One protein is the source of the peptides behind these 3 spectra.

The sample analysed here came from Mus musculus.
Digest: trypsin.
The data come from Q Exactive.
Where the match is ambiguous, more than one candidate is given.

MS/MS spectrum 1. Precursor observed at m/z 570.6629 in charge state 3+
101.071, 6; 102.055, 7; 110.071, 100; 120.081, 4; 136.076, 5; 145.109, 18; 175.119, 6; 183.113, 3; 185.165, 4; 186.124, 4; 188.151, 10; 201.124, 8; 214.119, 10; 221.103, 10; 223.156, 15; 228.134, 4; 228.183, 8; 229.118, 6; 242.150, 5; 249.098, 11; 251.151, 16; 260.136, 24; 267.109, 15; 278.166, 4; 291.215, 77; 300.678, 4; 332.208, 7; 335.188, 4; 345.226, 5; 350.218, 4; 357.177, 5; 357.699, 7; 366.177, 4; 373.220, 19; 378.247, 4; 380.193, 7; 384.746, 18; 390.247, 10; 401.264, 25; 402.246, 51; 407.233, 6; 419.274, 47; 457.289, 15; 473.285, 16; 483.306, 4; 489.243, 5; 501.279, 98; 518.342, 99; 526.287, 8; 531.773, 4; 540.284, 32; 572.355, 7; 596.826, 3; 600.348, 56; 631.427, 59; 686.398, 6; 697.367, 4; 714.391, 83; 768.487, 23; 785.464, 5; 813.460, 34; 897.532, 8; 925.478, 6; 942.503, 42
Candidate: [+144.1021]-DLQVNVEHLVQK[+144.1021]
Match confidence: confident
Peaks accounted for: 101.071 (immonium Q), 102.055 (immonium E), 110.071 (immonium H), 145.109 (intact tag), 186.124 (int. VN-CO), 201.124 (int. VE-CO), 214.119 (int. VN), 223.156 (int. HL-CO), 228.134 (int. QV), 229.118 (int. VE), 242.150 (int. LQ), 249.098 (int. EH-H2O), 251.151 (int. HL), 260.136 (b1), 267.109 (int. EH), 291.215 (y1), 345.226 (a2), 350.218 (int. HLV), 366.177 (int. VEH), 373.220 (b2), 380.193 (int. EHL), 384.746 (y5²⁺), 401.264 (y2-H2O), 402.246 (y2-NH3), 419.274 (y2), 473.285 (a3), 501.279 (b3), 518.342 (y3), 531.773 (b8-NH3²⁺), 540.284 (b8²⁺), 572.355 (a4), 596.826 (b9²⁺), 600.348 (b4), 631.427 (y4), 686.398 (a5), 697.367 (b5-NH3), 714.391 (b5), 768.487 (y5), 785.464 (a6), 813.460 (b6), 897.532 (y6), 925.478 (b7-NH3), 942.503 (b7)

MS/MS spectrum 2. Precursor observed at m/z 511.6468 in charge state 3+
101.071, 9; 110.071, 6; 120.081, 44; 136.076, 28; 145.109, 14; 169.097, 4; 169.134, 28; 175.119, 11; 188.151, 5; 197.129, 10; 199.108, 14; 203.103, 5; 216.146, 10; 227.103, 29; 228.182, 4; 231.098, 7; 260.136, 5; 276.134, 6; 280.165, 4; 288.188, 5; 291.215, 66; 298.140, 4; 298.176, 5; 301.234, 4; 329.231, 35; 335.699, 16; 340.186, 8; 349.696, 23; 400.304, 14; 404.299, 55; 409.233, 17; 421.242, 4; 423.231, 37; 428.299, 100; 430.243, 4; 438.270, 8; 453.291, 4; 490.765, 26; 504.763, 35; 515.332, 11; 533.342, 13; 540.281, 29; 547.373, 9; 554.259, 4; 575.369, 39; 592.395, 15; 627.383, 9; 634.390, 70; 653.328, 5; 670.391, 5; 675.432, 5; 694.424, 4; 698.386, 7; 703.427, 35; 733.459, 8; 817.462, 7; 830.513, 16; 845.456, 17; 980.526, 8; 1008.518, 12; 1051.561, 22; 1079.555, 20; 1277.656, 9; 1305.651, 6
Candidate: [+144.1021]-ALVFQPVTELK[+144.1021]
Match confidence: confident
Peaks accounted for: 101.071 (immonium Q), 120.081 (immonium F), 145.109 (intact tag), 169.134 (int. PV-CO), 188.151 (a1), 197.129 (int. PV), 203.103 (int. TE-CO), 216.146 (b1), 231.098 (int. TE), 276.134 (int. FQ), 280.165 (int. PVT-H2O), 291.215 (y1), 298.176 (int. PVT), 301.234 (a2), 329.231 (b2), 400.304 (a3), 404.299 (y2), 428.299 (b3), 515.332 (y3-H2O), 533.342 (y3), 547.373 (a4), 575.369 (b4), 634.390 (y4), 675.432 (a5), 703.427 (b5), 733.459 (y5), 830.513 (y6)

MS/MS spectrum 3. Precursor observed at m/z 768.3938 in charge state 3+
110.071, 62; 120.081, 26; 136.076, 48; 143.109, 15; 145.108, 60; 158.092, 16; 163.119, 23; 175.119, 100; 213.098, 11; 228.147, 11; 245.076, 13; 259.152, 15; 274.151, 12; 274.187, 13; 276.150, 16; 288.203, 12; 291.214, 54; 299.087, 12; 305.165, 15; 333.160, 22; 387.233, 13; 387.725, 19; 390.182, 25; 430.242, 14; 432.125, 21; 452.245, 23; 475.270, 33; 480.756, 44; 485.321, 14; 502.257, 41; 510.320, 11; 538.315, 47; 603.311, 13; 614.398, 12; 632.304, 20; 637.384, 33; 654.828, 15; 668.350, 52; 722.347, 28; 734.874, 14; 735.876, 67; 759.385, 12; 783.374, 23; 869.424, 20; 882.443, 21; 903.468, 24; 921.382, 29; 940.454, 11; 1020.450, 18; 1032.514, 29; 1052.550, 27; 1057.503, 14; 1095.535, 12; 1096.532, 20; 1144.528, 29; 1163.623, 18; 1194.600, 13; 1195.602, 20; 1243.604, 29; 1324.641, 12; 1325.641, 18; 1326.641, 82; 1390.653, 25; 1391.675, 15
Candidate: [+144.1021]-VFFVHEGYQGLVDGGEHIR
Match confidence: confident
Peaks accounted for: 110.071 (immonium H), 120.081 (immonium F), 136.076 (immonium Y), 145.108 (intact tag), 158.092 (y1-NH3), 175.119 (y1), 288.203 (y2), 387.725 (b5²⁺), 452.245 (b6²⁺), 480.756 (b7²⁺), 510.320 (a3), 538.315 (b3), 637.384 (b4), 654.828 (b10²⁺), 668.350 (y6), 783.374 (y7), 882.443 (y8), 1052.550 (y10), 1326.641 (y12-NH3)

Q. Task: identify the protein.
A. ATP-dependent 6-phosphofructokinase, muscle type (Pfkm, P47857).

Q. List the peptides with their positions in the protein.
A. VFFVHEGYQGLVDGGEHIR (48-66), DLQVNVEHLVQK (604-615), ALVFQPVTELK (717-727).

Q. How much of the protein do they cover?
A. The peptides cover 42 of the 780 residues, i.e. 5%.